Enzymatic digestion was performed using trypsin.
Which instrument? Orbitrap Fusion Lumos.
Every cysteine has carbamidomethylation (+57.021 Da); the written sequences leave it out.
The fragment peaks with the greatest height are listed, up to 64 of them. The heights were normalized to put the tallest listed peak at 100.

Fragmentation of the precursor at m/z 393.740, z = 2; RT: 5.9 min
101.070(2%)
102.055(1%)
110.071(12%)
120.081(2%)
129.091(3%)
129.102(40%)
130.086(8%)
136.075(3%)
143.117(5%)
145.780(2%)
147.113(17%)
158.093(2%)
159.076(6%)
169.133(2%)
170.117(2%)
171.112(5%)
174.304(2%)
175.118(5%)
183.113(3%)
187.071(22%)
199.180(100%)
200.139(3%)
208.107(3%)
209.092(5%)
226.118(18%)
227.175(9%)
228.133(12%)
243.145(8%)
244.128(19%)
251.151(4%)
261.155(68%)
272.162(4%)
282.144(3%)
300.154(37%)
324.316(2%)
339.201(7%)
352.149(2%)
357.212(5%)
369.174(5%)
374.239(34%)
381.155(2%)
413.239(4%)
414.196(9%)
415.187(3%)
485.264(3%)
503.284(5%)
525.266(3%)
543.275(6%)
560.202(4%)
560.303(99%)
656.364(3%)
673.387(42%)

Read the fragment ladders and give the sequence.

The precursor ion at m/z 393.740 carries charge 2+, so its neutral mass is 785.465 Da.

y ladder from the C-terminus, baseline water + proton = 19.018:
y1 147.113: +128.095 = K
y2 261.155: +114.042 = N
y3 374.239: +113.084 = L/I
y4 503.284: +129.045 = E
y5 560.303: +57.019 = G
y6 673.387: +113.084 = L/I
From the last y ion up to MH+: 113.09 = L/I

b series, N-terminal residue first, counted from a proton (1.007):
b2 227.175: +226.168 = perhaps L/I + L/I
b ion 413.239: +186.064 = a gap that could be W, or A + D, or E + G
Spacing between the final b ion and MH+ minus water: 355.22 = a stretch that the mass alone does not identify

This spectrum was matched to IIGELNK, which has a computed mass of 785.465 Da. The ladders do not distinguish L from I.

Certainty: very high
Peaks accounted for: 147.113 [y1 +K] | 261.155 [y2 +N] | 374.239 [y3 +L] | 503.284 [y4 +E] | 560.303 [y5 +G] | 673.387 [y6 +I] | 227.175 [b2 +II] | 413.239 [b4 +GE] | 129.102 [y1-H2O] | 130.086 [y1-NH3] | 243.145 [y2-H2O] | 244.128 [y2-NH3] | 357.212 [y3-NH3] | 543.275 [y5-NH3] | 656.364 [y6-NH3] | 199.180 [a2] | 143.117 [internal-IG-CO] | 159.076 [internal-GE-CO] | 171.112 [internal-IG] | 187.071 [internal-GE] | 200.139 [internal-LN-CO] | 228.133 [internal-LN] | 282.144 [internal-IGE-H2O] | 300.154 [internal-IGE] | 414.196 [internal-GELN] | 102.055 [immonium E]